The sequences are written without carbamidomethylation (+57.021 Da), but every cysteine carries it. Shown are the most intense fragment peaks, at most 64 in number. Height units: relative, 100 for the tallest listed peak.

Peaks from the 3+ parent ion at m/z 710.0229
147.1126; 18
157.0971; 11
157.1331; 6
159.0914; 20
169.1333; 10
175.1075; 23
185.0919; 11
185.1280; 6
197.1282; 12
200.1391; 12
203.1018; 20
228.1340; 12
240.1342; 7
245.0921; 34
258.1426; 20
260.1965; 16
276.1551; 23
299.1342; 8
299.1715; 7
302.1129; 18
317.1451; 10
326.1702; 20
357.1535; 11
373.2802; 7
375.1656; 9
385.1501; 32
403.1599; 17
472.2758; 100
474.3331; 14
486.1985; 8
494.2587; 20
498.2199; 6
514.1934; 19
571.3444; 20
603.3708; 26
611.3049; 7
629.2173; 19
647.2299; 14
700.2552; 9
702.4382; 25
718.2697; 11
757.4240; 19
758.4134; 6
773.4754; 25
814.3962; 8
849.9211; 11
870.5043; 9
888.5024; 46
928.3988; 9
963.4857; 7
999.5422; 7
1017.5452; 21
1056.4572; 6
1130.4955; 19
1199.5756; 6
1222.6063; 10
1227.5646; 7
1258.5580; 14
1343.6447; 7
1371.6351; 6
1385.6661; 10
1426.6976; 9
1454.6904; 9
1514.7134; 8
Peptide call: TTNLALEYSDQLWVPVEK with a sodium ion in place of a proton (+21.982 Da) (unlocalised), probability 90%
Protein: 2,3-bisphosphoglycerate-dependent phosphoglycerate mutase (gpmA, P59161)
Taxon: Streptococcus mutans
Annotated peaks: 147.1126 is y1 | 276.1551 is y2 | 472.2758 is y4 | 571.3444 is y5 | 757.4240 is y6 | 870.5043 is y7 | 1222.6063 is y10 | 1385.6661 is y11 | 1514.7134 is y12 | 814.3962 is y13²⁺ | 849.9211 is y14²⁺ | 963.4857 is y16²⁺ | 203.1018 is b2 | 317.1451 is b3 | 1130.4955 is b10 | 1258.5580 is b11 | 1371.6351 is b12 | 258.1426 is y2-H2O | 185.0919 is b2-H2O | 299.1342 is b3-H2O | 175.1075 is a2 | 1343.6447 is a12 | 157.1331 is internal-LA-CO | 169.1333 is internal-VP-CO | 185.1280 is internal-LA | 197.1282 is internal-VP | 200.1391 is internal-NL-CO | 228.1340 is internal-NL | 299.1715 is internal-NLA | 326.1702 is internal-PVE | 159.0914 is imm W

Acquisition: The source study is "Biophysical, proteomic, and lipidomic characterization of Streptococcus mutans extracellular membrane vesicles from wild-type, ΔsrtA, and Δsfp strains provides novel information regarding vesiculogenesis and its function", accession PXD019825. The sample analysed here came from Streptococcus mutans serotype C. The protease used was trypsin. Spectra were acquired on Q Exactive HF.